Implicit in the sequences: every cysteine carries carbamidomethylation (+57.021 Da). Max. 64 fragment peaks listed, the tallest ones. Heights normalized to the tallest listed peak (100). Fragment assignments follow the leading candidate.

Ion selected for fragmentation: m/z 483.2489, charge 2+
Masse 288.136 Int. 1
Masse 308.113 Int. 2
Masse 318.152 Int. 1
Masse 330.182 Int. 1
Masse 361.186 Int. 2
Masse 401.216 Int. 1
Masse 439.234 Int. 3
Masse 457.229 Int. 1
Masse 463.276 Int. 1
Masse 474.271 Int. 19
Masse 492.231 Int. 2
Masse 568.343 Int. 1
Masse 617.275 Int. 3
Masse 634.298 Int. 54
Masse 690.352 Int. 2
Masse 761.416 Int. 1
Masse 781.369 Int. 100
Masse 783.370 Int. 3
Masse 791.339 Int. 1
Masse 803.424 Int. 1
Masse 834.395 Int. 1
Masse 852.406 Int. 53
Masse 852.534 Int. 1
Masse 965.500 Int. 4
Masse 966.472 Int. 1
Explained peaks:
361.186,y3
474.271,y4
492.231,b4
617.275,y5-NH3
634.298,y5
781.369,y6
834.395,y7-H2O
852.406,y7
Proposed sequence: LAFCLEGR (prob. 99%)
PTMs: only the fixed ones; Formula: C42H68N12O12S; Theoretical neutral mass: 964.4800 Da; Mass error: +3.3 ppm; Observed mass: 964.483 Da; Order taken from the database: E6-R8

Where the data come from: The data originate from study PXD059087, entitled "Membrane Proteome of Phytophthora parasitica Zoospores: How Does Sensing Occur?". Sample organism: Phytophthora nicotianae. The study asks which membrane proteins of Phytophthora parasitica zoospores could mediate environmental sensing, and whether they are polarized between flagella and cell body. Flagella and cell bodies were separated by vortexing, enriched for membrane proteins, gel-fractionated into bands and analysed by label-free LC-MS/MS in four biological replicates per fraction. Cleaved with trypsin. The instrument used was timsTOF Pro.